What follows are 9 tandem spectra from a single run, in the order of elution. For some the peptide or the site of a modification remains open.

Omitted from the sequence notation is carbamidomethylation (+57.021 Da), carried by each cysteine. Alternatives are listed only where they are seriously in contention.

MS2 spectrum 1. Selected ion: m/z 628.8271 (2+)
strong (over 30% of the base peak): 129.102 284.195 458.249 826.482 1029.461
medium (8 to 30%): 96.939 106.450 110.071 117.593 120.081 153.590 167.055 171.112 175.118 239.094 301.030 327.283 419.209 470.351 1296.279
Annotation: 175.118 -> y1 +R, 458.249 -> y3 +PW, 110.071 -> immonium H, 120.081 -> immonium F
ID: KVSEFAHPWR
Chance of being right: 0.60
Runners-up: nothing close
Observed mass: 1255.640 Da

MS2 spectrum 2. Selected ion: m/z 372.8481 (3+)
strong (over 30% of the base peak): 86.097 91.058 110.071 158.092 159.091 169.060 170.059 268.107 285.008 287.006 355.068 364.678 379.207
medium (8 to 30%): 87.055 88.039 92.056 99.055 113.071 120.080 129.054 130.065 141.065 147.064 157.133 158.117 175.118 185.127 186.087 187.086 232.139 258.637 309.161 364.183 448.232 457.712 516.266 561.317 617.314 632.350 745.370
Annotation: 175.118 -> y1 +R, 232.139 -> y2 +G, 379.207 -> y3 +F, 516.266 -> y4 +H, 258.637 -> y4^2+, 617.314 -> y5 +T, 309.161 -> y5^2+, 745.370 -> y6 +Q, 186.087 -> b2 +NA, 364.183 -> y6-18^2+, 364.678 -> y6-17^2+, 457.712 -> y7-17^2+, 169.060 -> b2-17, 87.055 -> a1, 158.092 -> a2, 110.071 -> immonium H, 120.080 -> immonium F, 159.091 -> immonium W
ID: NAWQTHFGR
Chance of being right: 0.99
Runners-up: nothing close
Formula: C50H69N17O13
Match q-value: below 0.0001
Observed mass: 1115.522 Da

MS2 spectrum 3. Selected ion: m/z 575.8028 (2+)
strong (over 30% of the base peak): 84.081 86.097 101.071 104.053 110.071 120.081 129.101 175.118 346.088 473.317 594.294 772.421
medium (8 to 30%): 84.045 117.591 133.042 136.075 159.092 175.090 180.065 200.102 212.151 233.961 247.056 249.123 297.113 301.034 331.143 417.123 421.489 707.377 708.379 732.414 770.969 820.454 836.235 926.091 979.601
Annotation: 175.118 -> y1 +R, 594.294 -> y5, 707.377 -> y6 +I, 820.454 -> y7 +L, 331.143 -> b3 +MAQ, 175.090 -> a2, 84.045 -> immonium Q-17, 86.097 -> immonium L/I, 101.071 -> immonium Q, 104.053 -> immonium M, 136.075 -> immonium Y
ID: MAQLIANYAR
Chance of being right: 0.90
Runners-up: nothing close
Formula: C50H83N15O14S
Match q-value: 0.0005
Observed mass: 1149.591 Da

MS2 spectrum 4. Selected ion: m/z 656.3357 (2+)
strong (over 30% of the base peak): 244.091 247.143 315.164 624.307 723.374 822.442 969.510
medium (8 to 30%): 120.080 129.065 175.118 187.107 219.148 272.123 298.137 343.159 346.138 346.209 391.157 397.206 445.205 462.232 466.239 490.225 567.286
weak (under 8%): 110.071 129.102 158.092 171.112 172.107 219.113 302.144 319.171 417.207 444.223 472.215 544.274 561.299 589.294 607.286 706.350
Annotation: 175.118 -> y1 +R, 319.171 -> y3 +SG, 466.239 -> y4 +F, 567.286 -> y5 +T, 624.307 -> y6 +G, 723.374 -> y7 +V, 822.442 -> y8 +V, 969.510 -> y9 +F, 129.065 -> b2 +AG, 244.091 -> b3 +D, 343.159 -> b4 +V, 490.225 -> b5 +F, 589.294 -> b6 +V, 158.092 -> y1-17, 302.144 -> y3-17, 607.286 -> y6-17, 706.350 -> y7-17, 472.215 -> b5-18, 315.164 -> a4, 462.232 -> a5, 561.299 -> a6, 219.148 -> int(VF-28), 247.143 -> int(VF), 272.123 -> int(GDV), 346.209 -> int(VFV), 120.080 -> immonium F
ID: AGDVFVVGTFSGR
Chance of being right: 0.99
Runners-up: nothing close
Formula: C59H90N16O18
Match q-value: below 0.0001
Observed mass: 1310.657 Da

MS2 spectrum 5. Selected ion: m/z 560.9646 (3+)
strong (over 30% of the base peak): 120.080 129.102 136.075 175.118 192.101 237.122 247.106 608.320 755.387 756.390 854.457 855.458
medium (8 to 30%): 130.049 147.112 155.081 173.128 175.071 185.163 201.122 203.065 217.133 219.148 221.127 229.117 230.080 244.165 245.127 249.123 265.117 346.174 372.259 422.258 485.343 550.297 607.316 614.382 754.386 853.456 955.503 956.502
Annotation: 147.112 -> y1 +K, 244.165 -> y2 +P, 372.259 -> y3 +K, 485.343 -> y4 +I, 614.382 -> y5 +E, 203.065 -> b2 +DS, 129.102 -> y1-18, 175.071 -> a2, 120.080 -> immonium F
ID: DSPFTFTATVEIKPK
Chance of being right: 0.90
Runners-up: nothing close
Formula: C78H121N17O24
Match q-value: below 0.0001
Observed mass: 1679.872 Da

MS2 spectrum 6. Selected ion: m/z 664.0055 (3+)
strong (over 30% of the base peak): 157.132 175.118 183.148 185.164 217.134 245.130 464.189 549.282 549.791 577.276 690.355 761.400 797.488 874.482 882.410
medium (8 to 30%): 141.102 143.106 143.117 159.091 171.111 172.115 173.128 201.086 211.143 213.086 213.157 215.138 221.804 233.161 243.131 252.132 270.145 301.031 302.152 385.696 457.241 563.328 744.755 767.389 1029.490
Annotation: 175.118 -> y1 +R, 464.189 -> y3 +CE, 577.276 -> y4 +L, 690.355 -> y5 +L, 761.400 -> y6 +A, 874.482 -> y7 +L, 245.130 -> b2 +MI, 302.152 -> b3 +G, 217.134 -> a2, 143.117 -> int(IG-28), 171.111 -> int(IG), 201.086 -> int(AE)
ID: MIGVSNVSAEQLALLCER
Chance of being right: 0.90
Runners-up: nothing close
Formula: C83H144N24O28S2
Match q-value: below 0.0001
Observed mass: 1988.995 Da

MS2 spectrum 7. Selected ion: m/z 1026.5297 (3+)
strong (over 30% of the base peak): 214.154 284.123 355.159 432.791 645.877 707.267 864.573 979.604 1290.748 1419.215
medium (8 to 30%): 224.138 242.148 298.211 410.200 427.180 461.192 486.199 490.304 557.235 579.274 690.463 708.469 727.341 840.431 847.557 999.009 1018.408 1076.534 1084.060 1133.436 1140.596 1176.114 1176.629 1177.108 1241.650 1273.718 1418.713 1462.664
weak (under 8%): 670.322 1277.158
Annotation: 864.573 -> y7, 432.791 -> y7^2+, 979.604 -> y8 +D, 490.304 -> y8^2+, 1290.748 -> y11 +PVD, 645.877 -> y11^2+, 999.009 -> y17^2+, 1084.060 -> y19^2+ +GI, 1140.596 -> y20^2+ +L, 1176.114 -> y21^2+ +A, 1241.650 -> y22^2+ +M, 1277.158 -> y23^2+ +A, 1418.713 -> y26^2+ +PAD, 242.148 -> b2 +QI, 727.341 -> b7, 1273.718 -> y11-17, 224.138 -> b2-18, 579.274 -> b6-17, 214.154 -> a2, 284.123 -> int(PAD), 355.159 -> int(PADA), 427.180 -> int(DPVD), 486.199 -> int(PADAM), 557.235 -> int(PADAMA), 690.463 -> int(PLLPLR), 707.267 -> int(PAYEMD), 1419.215 -> y26^2+ isotope
ID: QIPADAMALGIPAYEMDPVDDPLLPLRR
Chance of being right: 0.90
Runners-up: nothing close
Formula: C137H221N35O41S2
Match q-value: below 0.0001
Observed mass: 3076.567 Da

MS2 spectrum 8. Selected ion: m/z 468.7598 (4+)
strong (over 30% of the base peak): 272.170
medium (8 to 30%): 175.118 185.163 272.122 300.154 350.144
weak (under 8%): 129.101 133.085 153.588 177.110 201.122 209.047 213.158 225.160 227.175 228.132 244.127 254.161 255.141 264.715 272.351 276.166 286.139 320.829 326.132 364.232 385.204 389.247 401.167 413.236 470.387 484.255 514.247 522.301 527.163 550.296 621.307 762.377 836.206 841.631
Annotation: 175.118 -> y1 +R, 272.170 -> y2 +P, 484.255 -> y4 +PD, 621.307 -> y5 +H, 213.158 -> b2 +LV, 385.204 -> b4 +DG, 254.161 -> y2-18, 255.141 -> y2-17, 185.163 -> a2, 227.175 -> int(LL), 272.122 -> int(VDG), 286.139 -> int(GVE), 300.154 -> int(LAD), 350.144 -> int(HPD), 364.232 -> int(ILH), 401.167 -> int(DGVE), 413.236 -> int(LLAD)
ID: LVDGVELLADILHPDPR
Chance of being right: 0.90
Runners-up: nothing close
Formula: C84H138N22O26
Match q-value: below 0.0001
Observed mass: 1871.010 Da

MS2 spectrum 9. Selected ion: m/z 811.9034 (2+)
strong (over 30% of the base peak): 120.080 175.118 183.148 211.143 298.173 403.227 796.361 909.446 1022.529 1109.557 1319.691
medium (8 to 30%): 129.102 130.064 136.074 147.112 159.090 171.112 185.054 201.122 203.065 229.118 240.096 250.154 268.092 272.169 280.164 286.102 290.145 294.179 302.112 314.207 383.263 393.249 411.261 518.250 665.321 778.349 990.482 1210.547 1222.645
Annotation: 175.118 -> y1 +R, 290.145 -> y2 +D, 403.227 -> y3 +I, 518.250 -> y4 +D, 665.321 -> y5 +F, 796.361 -> y6 +M, 909.446 -> y7 +I, 1022.529 -> y8 +L, 1109.557 -> y9 +S, 1222.645 -> y10 +L, 1319.691 -> y11 +P, 203.065 -> b2 +DS, 778.349 -> y6-18, 185.054 -> b2-18, 286.102 -> b3-18, 183.148 -> int(PL-28), 201.122 -> int(LS), 211.143 -> int(PL), 229.118 -> int(DI), 280.164 -> int(PLS-18), 298.173 -> int(PLS), 314.207 -> int(LSL), 411.261 -> int(PLSL), 120.080 -> immonium F
ID: DSTPLSLIMFDIDR
Chance of being right: 0.99
Runners-up: nothing close
Formula: C71H115N17O24S
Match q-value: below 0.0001
Observed mass: 1621.792 Da

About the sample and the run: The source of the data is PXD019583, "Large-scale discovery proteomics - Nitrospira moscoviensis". In terms of species, the sample is from Nitrospira moscoviensis. The sample: run type: fraction series; strain: M-1; genome: NZ_CP011801.1; material: cells; medium: NOB mineral salts medium with nitrite; setting: membrane bioreactor, steady state; extract: soluble protein fraction, high pH reversed-phase fractionated; fraction: high pH fraction 6. Proteins were cut into peptides with trypsin. Mass spectrometer used: Q Exactive.